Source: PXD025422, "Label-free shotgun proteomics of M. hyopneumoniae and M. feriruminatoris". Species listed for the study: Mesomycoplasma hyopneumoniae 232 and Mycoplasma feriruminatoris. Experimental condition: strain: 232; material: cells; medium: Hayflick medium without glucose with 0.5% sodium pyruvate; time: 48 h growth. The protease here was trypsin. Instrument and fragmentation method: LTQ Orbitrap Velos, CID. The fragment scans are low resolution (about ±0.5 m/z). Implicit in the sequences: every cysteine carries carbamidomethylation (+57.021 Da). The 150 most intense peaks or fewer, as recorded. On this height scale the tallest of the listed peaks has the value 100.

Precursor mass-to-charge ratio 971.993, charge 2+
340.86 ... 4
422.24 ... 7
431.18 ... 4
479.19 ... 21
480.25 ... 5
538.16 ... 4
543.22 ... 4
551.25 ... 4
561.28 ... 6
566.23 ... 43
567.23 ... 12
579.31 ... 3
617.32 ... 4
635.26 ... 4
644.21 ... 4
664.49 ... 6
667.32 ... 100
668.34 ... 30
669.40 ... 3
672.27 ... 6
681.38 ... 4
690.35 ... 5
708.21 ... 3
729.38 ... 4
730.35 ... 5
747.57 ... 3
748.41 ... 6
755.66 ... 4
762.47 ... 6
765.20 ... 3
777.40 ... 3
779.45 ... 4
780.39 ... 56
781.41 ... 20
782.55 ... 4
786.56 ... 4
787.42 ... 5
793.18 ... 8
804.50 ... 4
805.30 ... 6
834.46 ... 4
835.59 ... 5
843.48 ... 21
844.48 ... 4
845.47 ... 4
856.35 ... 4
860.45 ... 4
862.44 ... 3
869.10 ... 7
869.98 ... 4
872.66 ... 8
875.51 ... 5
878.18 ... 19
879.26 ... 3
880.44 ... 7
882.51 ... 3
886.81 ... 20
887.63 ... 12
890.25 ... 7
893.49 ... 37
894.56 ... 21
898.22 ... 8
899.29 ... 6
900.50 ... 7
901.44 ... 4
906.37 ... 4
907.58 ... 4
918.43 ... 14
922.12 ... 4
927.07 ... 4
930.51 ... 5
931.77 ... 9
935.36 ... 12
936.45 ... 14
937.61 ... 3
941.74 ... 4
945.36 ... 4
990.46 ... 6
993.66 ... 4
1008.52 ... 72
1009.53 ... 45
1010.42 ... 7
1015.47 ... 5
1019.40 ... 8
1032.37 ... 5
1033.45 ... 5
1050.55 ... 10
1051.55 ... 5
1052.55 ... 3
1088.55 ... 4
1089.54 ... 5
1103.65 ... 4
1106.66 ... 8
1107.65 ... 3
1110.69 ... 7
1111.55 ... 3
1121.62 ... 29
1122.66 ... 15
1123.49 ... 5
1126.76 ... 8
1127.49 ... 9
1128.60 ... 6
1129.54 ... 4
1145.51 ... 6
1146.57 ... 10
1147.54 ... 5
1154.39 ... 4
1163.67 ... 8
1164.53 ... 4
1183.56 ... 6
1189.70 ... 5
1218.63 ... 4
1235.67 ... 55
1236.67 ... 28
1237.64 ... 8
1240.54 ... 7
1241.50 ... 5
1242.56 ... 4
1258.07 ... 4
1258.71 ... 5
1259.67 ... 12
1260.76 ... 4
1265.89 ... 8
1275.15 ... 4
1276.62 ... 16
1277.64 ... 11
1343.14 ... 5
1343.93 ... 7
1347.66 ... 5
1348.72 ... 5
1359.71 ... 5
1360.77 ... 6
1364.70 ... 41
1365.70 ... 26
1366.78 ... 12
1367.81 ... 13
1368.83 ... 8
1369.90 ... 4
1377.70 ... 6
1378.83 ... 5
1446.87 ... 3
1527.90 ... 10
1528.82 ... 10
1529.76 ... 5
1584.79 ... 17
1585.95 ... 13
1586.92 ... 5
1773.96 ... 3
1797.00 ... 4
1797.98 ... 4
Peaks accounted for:
mz,ion
667.32,y6
1008.52,y9
780.39,y7
1235.67,y11
1009.53,y9 isotope
566.23,y5
1364.70,y12
893.49,y8
668.34,y6 isotope
1121.62,y10
1236.67,y11 isotope
1365.70,y12 isotope
894.56,y8 isotope
843.48,y15 2+
479.19,y4
781.41,y7 isotope
886.81,y16 2+
1584.79,y14
1276.62,b12
1122.66,y10 isotope
918.43,b9-NH3
1585.95,y14 isotope
1259.67,b12-NH3
935.36,b9
567.23,y5 isotope
1277.64,b12 isotope
1050.55,b10
1146.57,b11-NH3
1528.82,y13 isotope
1527.90,y13
793.18,y14 2+
1163.67,b11
422.24,y3
1377.70,b13
990.46,y9-H2O
1145.51,b11-H2O
805.30,b8-NH3
762.47,y7-H2O
1032.37,b10-H2O
1051.55,b10 isotope
690.35,b7-H2O
480.25,y4 isotope
1258.71,b12-H2O
875.51,y8-H2O
1348.72,y12-NH3 isotope
1147.54,b11-NH3 isotope
1359.71,b13-H2O
1347.66,y12-NH3
1378.83,b13 isotope
551.25,a6
1103.65,y10-H2O
1164.53,b11 isotope
1218.63,y11-NH3
1260.76,b12-NH3 isotope
579.31,b6
708.21,b7
Top candidate: GISTGYENLDLLTSGFQK - very strong
PTMs: none
Monoisotopic mass: 1941.9684 Da
Bonds covered: 14 of 17
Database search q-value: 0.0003
Protein's organism: Mesomycoplasma hyopneumoniae
Neutral mass: 1941.971 Da
Order not fixed by the main ion series: G1-I2, F16-K18